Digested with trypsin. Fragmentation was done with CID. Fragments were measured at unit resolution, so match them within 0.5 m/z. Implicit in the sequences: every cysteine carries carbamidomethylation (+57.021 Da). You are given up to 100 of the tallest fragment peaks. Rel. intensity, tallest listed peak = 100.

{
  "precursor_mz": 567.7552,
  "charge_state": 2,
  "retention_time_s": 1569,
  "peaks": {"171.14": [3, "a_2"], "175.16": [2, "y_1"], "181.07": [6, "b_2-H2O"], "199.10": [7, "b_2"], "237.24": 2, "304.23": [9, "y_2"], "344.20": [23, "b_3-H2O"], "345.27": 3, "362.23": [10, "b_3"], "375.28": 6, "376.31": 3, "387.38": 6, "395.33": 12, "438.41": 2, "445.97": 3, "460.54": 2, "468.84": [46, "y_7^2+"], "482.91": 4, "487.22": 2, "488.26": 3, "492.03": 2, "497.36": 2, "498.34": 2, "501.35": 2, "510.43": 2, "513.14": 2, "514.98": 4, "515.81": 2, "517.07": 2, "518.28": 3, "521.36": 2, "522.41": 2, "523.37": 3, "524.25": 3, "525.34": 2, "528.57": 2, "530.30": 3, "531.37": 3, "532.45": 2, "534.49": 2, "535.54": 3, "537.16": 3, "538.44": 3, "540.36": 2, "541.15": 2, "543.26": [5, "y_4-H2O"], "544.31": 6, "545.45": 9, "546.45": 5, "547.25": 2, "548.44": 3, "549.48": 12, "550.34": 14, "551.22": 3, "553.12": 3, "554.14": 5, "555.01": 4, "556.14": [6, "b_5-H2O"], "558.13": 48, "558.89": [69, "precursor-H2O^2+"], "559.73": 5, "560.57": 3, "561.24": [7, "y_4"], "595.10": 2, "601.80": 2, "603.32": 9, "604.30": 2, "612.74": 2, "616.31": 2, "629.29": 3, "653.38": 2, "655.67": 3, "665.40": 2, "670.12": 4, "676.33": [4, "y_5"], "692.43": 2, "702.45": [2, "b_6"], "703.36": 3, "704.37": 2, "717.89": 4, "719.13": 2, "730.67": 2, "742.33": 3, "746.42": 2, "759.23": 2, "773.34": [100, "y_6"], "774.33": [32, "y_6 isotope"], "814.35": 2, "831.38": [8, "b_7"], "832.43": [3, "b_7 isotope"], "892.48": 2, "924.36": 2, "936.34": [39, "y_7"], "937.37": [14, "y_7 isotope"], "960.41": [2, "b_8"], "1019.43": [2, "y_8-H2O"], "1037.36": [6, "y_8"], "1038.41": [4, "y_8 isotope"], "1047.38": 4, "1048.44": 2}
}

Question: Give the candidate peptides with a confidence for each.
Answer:
* PTYPDQEER (firm)

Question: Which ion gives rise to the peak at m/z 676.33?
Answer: The identity of the m/z 676.33 peak is y_5: the last 5 residues (DQEER), charge 1+.

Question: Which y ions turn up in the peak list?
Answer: y1, y2, y4, y5, y6, y7 and y8.